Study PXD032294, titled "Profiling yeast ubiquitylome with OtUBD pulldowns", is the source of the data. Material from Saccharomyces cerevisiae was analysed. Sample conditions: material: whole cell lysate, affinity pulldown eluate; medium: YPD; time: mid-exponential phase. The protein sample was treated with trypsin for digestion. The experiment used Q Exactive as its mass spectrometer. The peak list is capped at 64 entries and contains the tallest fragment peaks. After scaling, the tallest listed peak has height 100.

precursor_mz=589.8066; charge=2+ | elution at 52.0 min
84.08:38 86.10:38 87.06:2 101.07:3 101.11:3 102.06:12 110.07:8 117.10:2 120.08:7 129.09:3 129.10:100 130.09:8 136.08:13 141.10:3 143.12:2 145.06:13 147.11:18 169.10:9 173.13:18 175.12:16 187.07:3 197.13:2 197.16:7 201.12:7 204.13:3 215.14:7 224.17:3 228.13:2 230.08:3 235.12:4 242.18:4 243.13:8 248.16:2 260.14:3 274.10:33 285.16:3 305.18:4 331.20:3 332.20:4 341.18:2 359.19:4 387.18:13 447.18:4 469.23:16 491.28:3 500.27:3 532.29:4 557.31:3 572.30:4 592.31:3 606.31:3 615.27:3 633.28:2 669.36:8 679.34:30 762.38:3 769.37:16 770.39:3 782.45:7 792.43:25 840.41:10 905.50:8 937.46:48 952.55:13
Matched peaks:
| m/z | ion |
|---|---|
| 84.08 | imm. K-17 |
| 86.10 | imm. L/I |
| 101.11 | imm. K |
| 102.06 | imm. E |
| 129.10 | y1-18 |
| 130.09 | y1-17 |
| 145.06 | b2 |
| 147.11 | y1 |
| 274.10 | b3 |
| 359.19 | a4 |
| 387.18 | b4 |
| 500.27 | b5 |
| 592.31 | y5 |
| 679.34 | y6 |
| 792.43 | y7 |
| 905.50 | y8 |
Likeliest peptide: SGELLSGEMKK (prob. 99%)
PTMs: none | Formula: C49H87N13O18S | Precursor mass error: -2.2 ppm | Intensity explained: 53% | Bond coverage: 6 of 10 | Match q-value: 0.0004 | Protein match: Tryptophan--tRNA ligase, cytoplasmic (WRS1, Q12109) | Organism: Saccharomyces cerevisiae
Another precursor seems to contribute: KIPAYDSVTGK (2+), giving y2 204.13, b2 242.18, y3 305.18, y5 491.28, y6 606.31, y7 769.37, y8 840.41, y9 937.46